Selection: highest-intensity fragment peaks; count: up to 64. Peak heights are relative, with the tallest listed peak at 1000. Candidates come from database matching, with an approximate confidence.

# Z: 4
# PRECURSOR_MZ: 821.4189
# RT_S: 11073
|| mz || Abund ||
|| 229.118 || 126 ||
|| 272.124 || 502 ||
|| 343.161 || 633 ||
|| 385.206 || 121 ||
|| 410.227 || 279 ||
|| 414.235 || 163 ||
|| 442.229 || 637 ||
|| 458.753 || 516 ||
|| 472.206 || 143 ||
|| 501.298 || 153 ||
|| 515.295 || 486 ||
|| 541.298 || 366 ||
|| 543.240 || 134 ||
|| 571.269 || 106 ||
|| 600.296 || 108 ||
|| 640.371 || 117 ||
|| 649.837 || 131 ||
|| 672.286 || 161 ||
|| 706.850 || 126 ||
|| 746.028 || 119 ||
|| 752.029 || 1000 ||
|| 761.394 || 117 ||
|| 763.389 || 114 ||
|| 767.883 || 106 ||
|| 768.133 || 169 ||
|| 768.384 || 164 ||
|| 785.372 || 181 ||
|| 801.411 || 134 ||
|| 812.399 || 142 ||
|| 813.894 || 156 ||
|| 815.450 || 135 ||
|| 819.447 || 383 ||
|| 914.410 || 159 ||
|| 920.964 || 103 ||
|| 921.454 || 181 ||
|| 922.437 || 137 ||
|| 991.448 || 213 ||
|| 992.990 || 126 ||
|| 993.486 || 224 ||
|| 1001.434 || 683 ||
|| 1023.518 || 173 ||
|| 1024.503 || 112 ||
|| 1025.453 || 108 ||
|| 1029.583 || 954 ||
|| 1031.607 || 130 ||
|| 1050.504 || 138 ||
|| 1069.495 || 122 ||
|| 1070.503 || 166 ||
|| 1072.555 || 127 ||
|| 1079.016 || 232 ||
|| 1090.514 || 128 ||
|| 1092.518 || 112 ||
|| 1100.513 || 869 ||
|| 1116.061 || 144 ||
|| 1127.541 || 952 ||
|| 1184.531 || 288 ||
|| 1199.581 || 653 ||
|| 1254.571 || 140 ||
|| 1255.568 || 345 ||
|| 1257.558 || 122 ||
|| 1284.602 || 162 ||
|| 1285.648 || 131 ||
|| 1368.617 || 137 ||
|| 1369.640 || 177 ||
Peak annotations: [(761.394, "y7"), (991.448, "y9"), (1090.514, "y10"), (1284.602, "y12"), (813.894, "y15(2+)"), (920.964, "y17(2+)"), (992.990, "y19(2+)"), (1050.504, "y20(2+)"), (1079.016, "y21(2+)"), (1127.541, "y22(2+)"), (752.029, "y22(3+)"), (1023.518, "y29(3+)"), (767.883, "y29(4+)"), (819.447, "b7"), (410.227, "b7(2+)"), (458.753, "b8(2+)"), (1029.583, "b9"), (515.295, "b9(2+)"), (1070.503, "y21-17(2+)"), (272.124, "internal AEA"), (385.206, "internal LAEA"), (768.133, "y29(4+) isotope"), (768.384, "y29(4+) 2nd isotope"), (993.486, "y19(2+) isotope")]
Best candidate: ITHDRPVPLPGDGSTITQLGHVDDLAEAMAR
Chance of being right: 90%
Close rivals: none found
Mods: none
Calculated monoisotopic mass: 3281.6463 Da
Error: +0.1 ppm
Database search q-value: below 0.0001
Measured neutral mass: 3281.646 Da
Order not shown by the fragments: I1-T2, H3-V7, G13-S14, T15-I16, T17-L19, G20-H21, L25-R31
Another precursor seems to contribute: DLNVVVSELEAC[Carbamidomethyl]HR (2+, m/z 820.91): b2 229.118, b3 343.161, b4 442.229, y3 472.206, b5 541.298, y5 672.286, y6 785.372, y7 914.410, y9 1100.513, y10 1199.581

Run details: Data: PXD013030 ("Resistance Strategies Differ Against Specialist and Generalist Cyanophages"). The sample: organism: Synechococcus; treatment: uninfected. Cleavage enzyme: trypsin. Peptides were fragmented with HCD and the spectra were recorded on Q Exactive.